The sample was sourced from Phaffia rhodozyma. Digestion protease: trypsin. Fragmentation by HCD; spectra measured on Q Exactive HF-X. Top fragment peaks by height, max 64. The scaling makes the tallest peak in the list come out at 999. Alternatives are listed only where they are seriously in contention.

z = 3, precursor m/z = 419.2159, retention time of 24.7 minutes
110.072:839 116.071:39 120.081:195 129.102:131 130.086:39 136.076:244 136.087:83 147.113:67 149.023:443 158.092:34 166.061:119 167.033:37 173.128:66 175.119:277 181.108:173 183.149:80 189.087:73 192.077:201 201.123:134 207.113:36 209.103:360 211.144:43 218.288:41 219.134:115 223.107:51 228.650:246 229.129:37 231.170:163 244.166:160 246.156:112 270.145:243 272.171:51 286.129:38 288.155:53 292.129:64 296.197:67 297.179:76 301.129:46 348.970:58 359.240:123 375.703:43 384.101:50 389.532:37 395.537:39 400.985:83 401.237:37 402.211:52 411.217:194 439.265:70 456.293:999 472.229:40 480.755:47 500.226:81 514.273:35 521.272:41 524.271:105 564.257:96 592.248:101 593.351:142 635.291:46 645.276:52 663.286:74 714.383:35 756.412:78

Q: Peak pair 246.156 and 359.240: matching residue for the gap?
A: The spacing of 113.084 matches leucine or isoleucine (L/I), whose residue mass is 113.084.

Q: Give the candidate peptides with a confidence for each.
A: AHSGFYHPIAR
Reliability: secure, 99%
Not ruled out: none

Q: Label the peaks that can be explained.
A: 110.072 = immonium H, 120.081 = immonium F, 136.076 = immonium Y, 158.092 = y1-NH3, 175.119 = y1, 181.108 = a2, 183.149 = int. PI-CO, 209.103 = b2, 211.144 = int. PI, 228.650 = y4++, 229.129 = y2-NH3, 246.156 = y2, 292.129 = int. SGF, 297.179 = y5++, 301.129 = int. YH, 359.240 = y3, 395.537 = y10+++, 439.265 = y4-NH3, 456.293 = y4, 472.229 = a5, 480.755 = y8++, 500.226 = b5, 524.271 = y9++, 593.351 = y5, 635.291 = a6, 645.276 = b6-H2O, 663.286 = b6, 756.412 = y6